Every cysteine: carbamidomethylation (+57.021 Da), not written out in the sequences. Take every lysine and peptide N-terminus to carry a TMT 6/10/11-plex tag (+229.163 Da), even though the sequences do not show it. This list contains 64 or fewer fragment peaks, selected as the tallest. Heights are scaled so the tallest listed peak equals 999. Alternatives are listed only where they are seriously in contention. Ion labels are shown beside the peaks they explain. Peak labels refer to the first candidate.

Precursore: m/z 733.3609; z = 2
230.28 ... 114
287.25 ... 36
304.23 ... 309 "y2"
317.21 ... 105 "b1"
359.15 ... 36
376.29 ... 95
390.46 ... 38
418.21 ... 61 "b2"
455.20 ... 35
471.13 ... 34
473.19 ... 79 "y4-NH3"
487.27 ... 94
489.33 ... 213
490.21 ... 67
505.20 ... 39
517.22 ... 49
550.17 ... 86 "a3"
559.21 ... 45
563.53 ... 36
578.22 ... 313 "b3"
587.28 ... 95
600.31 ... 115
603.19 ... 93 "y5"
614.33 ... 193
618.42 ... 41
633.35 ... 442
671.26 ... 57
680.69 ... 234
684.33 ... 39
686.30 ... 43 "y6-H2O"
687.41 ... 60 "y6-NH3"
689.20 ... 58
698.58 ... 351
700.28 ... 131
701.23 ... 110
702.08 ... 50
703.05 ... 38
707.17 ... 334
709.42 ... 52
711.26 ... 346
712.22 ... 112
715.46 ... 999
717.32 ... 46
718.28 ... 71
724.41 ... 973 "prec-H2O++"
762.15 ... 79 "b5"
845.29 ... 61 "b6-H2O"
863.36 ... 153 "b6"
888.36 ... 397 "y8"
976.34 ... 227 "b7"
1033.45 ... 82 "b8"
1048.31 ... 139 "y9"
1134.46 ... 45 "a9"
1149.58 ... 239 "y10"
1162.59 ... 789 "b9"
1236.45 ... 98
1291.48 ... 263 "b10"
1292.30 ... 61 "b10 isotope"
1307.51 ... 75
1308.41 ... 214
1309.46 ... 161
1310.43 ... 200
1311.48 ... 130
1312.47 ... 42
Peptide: STCPSTLGEER (prob. 0.99)
Mods: only the fixed ones; Chemical formula: C56[13C]4H101N16[15N]O23S; Theoretical neutral mass: 1464.7081 Da; Cleavages seen: 9 of 10; Species: Mus musculus; Neutral mass: 1464.707 Da

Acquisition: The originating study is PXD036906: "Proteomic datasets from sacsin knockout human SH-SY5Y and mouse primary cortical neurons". This sample is of Mus musculus origin. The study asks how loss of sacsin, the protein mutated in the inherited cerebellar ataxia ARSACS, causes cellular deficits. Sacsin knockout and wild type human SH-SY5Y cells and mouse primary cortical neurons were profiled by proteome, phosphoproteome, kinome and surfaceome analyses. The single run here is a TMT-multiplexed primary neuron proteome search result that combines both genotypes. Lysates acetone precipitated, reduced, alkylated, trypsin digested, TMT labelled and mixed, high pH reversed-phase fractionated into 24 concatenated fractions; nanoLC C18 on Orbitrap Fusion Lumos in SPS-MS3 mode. Digest: trypsin. Fragmented using CID. Fragment tolerance: 0.5 m/z.